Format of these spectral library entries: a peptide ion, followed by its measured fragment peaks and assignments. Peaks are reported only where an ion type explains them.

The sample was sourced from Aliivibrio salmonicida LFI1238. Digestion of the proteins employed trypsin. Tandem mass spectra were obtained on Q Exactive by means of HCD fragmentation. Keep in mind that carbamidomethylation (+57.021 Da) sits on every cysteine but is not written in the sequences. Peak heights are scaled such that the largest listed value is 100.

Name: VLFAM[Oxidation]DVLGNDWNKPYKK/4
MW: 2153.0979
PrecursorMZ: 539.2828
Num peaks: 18
159.092 24 Imm-W
185.165 100 a2
213.159 59 b2
275.207 18 y2
287.098 15 GND internal
334.106 31 AM[Oxidation]D internal
360.228 19 b3
366.148 17 FAM[Oxidation] internal
389.218 20 KPY internal
431.265 24 b4
481.175 45 FAM[Oxidation]D internal
535.324 59 y4
625.319 73 y10²⁺
673.353 17 y11-NH3²⁺
681.861 82 y11²⁺
693.327 37 b6
777.463 15 y6
963.542 20 y7
Match confidence: almost certain, 99%